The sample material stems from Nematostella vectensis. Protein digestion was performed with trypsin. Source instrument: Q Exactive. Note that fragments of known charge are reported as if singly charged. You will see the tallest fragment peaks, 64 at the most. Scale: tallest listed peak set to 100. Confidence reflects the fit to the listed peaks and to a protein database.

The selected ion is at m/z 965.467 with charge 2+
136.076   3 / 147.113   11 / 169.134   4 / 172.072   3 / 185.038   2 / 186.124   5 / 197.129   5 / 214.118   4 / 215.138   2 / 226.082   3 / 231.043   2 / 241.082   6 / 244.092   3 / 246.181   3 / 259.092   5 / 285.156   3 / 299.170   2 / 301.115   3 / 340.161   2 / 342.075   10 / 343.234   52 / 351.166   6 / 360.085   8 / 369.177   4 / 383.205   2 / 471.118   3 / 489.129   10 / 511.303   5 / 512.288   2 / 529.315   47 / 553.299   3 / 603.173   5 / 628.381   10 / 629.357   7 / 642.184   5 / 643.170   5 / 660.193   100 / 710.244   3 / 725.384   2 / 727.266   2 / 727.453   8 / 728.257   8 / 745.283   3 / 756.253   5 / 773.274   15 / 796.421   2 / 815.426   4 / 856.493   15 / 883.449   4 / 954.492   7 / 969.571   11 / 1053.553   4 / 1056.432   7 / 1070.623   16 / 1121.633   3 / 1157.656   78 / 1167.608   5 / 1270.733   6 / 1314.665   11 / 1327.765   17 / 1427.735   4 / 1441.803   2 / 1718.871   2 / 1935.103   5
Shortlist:
  C[Pyro-carbamidomethyl]SEENGISTLEVVWPVK: 75%
Neutral mass: 1928.919 Da
Peak labels:
136.076   3 (?) / 147.113   11 (y1) / 169.134   4 (PV-CO internal) / 172.072   3 (NG internal) / 185.038   2 (?) / 186.124   5 (?) / 197.129   5 (PV internal) / 214.118   4 (?) / 215.138   2 (TL internal) / 226.082   3 (EN-H2O internal) / 231.043   2 (b2) / 241.082   6 (EE-H2O internal) / 244.092   3 (EN internal) / 246.181   3 (y2) / 259.092   5 (EE internal) / 285.156   3 (NGI internal) / 299.170   2 (?) / 301.115   3 (ENG internal) / 340.161   2 (?) / 342.075   10 (b3-H2O) / 343.234   52 (y3) / 351.166   6 (?) / 360.085   8 (b3) / 369.177   4 (?) / 383.205   2 (VWP internal) / 471.118   3 (b4-H2O) / 489.129   10 (b4) / 511.303   5 (y4-H2O) / 512.288   2 (y4-NH3) / 529.315   47 (y4) / 553.299   3 (?) / 603.173   5 (b5) / 628.381   10 (y5) / 629.357   7 (?) / 642.184   5 (b6-H2O) / 643.170   5 (b6-NH3) / 660.193   100 (b6) / 710.244   3 (?) / 725.384   2 (?) / 727.266   2 (?) / 727.453   8 (y6) / 728.257   8 (?) / 745.283   3 (a7) / 756.253   5 (b7-NH3) / 773.274   15 (b7) / 796.421   2 (?) / 815.426   4 (?) / 856.493   15 (y7) / 883.449   4 (?) / 954.492   7 (?) / 969.571   11 (y8) / 1053.553   4 (?) / 1056.432   7 (b10-H2O) / 1070.623   16 (y9) / 1121.633   3 (?) / 1157.656   78 (y10) / 1167.608   5 (?) / 1270.733   6 (y11) / 1314.665   11 (?) / 1327.765   17 (y12) / 1427.735   4 (?) / 1441.803   2 (y13) / 1718.871   2 (?) / 1935.103   5 (?)